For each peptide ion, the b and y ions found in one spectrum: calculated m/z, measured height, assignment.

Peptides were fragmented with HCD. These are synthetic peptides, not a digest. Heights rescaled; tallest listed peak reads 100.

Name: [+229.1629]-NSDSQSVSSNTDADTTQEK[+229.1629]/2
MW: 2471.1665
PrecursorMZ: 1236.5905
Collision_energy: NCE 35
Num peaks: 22
344.213 25 b1+
376.276 57 y1+
431.245 10 b2+
505.318 33 y2+
546.272 100 b3+
633.377 26 y3+
734.425 25 y4+
761.363 42 b5+
835.472 67 y5+
848.395 53 b6+
947.463 47 b7+
950.499 21 y6+
1021.536 64 y7+
1034.495 23 b8+
1136.563 19 y8+
1235.570 13 b10+
1451.645 52 b12+
1522.682 14 b13+
1525.718 45 y12+
1624.786 11 y13+
1637.709 23 b14+
1711.818 18 y14+

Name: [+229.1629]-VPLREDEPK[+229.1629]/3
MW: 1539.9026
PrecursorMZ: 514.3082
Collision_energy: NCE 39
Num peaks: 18
237.168 16 y2++
329.239 76 b1+
348.242 13 b4++
376.276 34 y1+
412.763 5 b5++
426.291 3 b2+
470.277 93 b6++
473.328 100 y2+
501.775 3 y6++
534.798 23 b7++
539.375 16 b3+
558.317 1 y7++
602.371 22 y3+
606.843 28 y8++
717.398 5 y4+
846.441 6 y5+
939.546 1 b6+
1068.589 1 b7+

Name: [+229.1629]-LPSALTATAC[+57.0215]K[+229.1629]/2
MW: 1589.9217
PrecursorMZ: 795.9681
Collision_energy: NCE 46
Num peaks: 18
343.254 100 b1+
376.276 37 y1+
440.307 7 b2+
527.339 22 b3+
536.306 41 y2+
598.376 26 b4+
607.344 27 y3+
708.391 23 y4+
711.460 13 b5+
779.428 15 y5+
812.508 7 b6+
880.476 12 y6+
883.545 3 b7+
984.593 2 b8+
993.560 3 y7+
1064.597 2 y8+
1151.629 2 y9+
1248.682 3 y10+

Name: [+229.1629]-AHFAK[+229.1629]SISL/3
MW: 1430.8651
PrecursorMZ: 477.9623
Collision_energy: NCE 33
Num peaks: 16
110.071 20 imm. H
132.102 16 y1+
219.134 48 y2+
219.637 19 b2++
293.171 43 b3++
301.207 10 b1+
328.690 29 b4++
438.266 100 b2+
507.318 46 b5++
550.834 54 b6++
585.335 5 b3+
607.377 23 b7++
650.893 10 b8++
776.508 14 y5+
847.545 9 y6+
994.613 4 y7+

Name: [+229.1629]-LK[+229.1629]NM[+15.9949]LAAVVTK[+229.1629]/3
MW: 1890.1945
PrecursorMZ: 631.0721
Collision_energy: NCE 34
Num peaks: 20
288.700 2 y3++
343.254 7 b1+
350.760 7 b2++
376.276 35 y1+
407.781 13 b3++
477.323 77 y2+
481.299 28 b4++
537.841 49 b5++
573.359 77 b6++
576.392 100 y3+
608.878 87 b7++
658.412 57 b8++
675.460 48 y4+
707.946 18 b9++
746.497 49 y5+
758.470 5 b10++
774.981 5 y10++
814.555 2 b3+
817.534 31 y6+
930.619 6 y7+

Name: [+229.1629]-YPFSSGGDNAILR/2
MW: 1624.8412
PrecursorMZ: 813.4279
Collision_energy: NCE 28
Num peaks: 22
175.119 13 y1+
288.203 2 y2+
393.234 100 b1+
401.287 1 y3+
472.324 2 y4+
490.286 3 b2+
586.367 39 y5+
617.315 10 y12++
637.355 5 b3+
724.387 4 b4+
758.416 1 y7+
811.419 3 b5+
815.437 4 y8+
868.440 2 b6+
902.469 5 y9+
989.501 7 y10+
1040.489 19 b8+
1136.569 3 y11+
1225.569 5 b10+
1233.622 78 y12+
1338.653 6 b11+
1451.737 5 b12+

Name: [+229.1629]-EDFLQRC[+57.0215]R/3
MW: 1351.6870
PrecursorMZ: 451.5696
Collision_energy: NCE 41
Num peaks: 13
175.119 15 y1+
310.158 2 y4++
335.150 11 y2+
359.213 13 b1+
366.700 3 y5++
440.235 20 y6++
474.240 100 b2+
497.748 5 y7++
619.309 1 y4+
621.308 24 b3+
734.392 3 b4+
862.451 5 b5+
879.462 2 y6+

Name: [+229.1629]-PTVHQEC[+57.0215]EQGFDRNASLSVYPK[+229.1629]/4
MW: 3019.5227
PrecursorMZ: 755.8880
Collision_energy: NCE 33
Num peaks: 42
237.168 22 y2++
318.700 9 y3++
332.703 6 b4++
376.276 24 y1+
396.732 14 b5++
428.271 3 b2+
461.253 13 b6++
473.328 100 y2+
527.339 11 b3+
541.269 5 b7++
605.288 2 b13+++
605.790 5 b8++
636.392 25 y3+
643.302 2 b14+++
664.398 12 b4+
666.981 7 b15+++
669.819 5 b9++
682.398 3 y10++
695.992 14 b16+++
698.330 2 b10++
733.687 4 b17+++
735.460 3 y4+
762.697 11 b18+++
792.457 2 b5+
813.446 1 y12++
822.492 6 y5+
829.378 2 b12++
841.957 5 y13++
905.986 3 y14++
907.428 1 b13++
921.499 2 b6+
964.450 1 b14++
970.507 3 y15++
999.968 2 b15++
1043.484 6 b16++
1050.523 4 y16++
1100.026 2 b17++
1115.044 4 y17++
1143.542 9 b18++
1179.073 3 y18++
1193.076 6 b19++
1274.608 1 b20++

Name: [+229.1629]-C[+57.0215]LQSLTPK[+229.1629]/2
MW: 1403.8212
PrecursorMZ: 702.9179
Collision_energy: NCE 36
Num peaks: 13
376.276 31 y1+
390.201 36 b1+
473.328 100 y2+
503.285 20 b2+
574.376 21 y3+
631.344 23 b3+
687.460 5 y4+
718.376 22 b4+
774.492 13 y5+
831.460 22 b5+
902.551 17 y6+
932.507 44 b6+
1015.635 10 y7+